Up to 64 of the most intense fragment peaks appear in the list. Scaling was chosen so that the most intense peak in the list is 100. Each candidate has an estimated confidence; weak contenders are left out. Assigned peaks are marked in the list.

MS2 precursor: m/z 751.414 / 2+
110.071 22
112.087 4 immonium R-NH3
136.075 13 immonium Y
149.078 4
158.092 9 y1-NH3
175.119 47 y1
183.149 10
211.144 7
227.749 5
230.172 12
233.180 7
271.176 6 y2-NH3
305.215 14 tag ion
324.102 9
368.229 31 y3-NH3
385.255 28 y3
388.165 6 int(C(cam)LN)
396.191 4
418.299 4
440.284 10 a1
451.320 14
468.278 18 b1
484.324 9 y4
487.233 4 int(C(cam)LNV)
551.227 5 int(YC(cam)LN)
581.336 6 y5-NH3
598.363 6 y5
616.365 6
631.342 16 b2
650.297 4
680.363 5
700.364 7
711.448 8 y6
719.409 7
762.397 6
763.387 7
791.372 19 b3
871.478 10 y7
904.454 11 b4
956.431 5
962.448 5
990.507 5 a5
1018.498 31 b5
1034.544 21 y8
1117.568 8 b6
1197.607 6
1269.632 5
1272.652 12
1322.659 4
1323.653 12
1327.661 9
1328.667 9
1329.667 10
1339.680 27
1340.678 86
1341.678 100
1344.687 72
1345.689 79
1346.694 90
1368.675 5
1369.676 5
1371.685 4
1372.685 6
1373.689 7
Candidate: (tmtpro)-YYC(cam)LNVPLR
Confidence: high
Modified residues: a TMTpro tag on the N-terminus and carbamidomethylation on C3 | Backbone bonds with an ion: 7 of 8 | Protein's organism: Homo sapiens | Precursor neutral mass: 1500.813 Da | Residues whose order the peaks leave open: P7-L8

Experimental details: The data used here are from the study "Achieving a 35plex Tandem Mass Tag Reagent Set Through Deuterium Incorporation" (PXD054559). Sample species: Homo sapiens. Conditions of this sample: material: cells. Proteolysis was carried out with trypsin. Frag. method: HCD.